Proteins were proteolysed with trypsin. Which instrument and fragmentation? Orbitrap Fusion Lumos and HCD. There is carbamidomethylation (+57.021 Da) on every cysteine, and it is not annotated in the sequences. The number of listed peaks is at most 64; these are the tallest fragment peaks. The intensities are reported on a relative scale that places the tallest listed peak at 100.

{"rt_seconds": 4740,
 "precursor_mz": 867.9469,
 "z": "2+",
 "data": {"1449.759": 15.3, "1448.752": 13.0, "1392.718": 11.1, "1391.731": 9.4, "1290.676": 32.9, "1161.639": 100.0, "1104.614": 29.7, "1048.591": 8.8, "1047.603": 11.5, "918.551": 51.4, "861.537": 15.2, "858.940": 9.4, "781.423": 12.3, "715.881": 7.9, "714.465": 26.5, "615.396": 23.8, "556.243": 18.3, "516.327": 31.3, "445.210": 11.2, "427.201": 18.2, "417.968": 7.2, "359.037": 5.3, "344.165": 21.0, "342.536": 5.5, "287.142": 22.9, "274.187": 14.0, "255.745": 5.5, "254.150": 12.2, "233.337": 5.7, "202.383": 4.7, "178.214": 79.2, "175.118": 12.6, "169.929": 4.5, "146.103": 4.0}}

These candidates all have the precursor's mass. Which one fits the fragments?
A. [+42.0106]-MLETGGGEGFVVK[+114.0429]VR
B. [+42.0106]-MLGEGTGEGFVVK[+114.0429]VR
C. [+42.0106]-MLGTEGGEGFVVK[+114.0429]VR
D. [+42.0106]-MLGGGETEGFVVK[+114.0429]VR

[+42.0106]-MLGTEGGEGFVVK[+114.0429]VR, option C.

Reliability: 0.99
Labelled peaks: {"y1": 175.118, "y2": 274.187, "b2": 287.142, "b3": 344.165, "b4-H2O": 427.201, "b4": 445.210, "y3": 516.327, "b5-H2O": 556.243, "y4": 615.396, "y5": 714.465, "y13-H2O(2+)": 715.881, "y14(2+)": 781.423, "p-H2O(2+)": 858.940, "y6": 861.537, "y7": 918.551, "y8": 1047.603, "y9": 1104.614, "y10": 1161.639, "y11": 1290.676, "y12": 1391.731, "y13": 1448.752, "y13 M+1": 1449.759}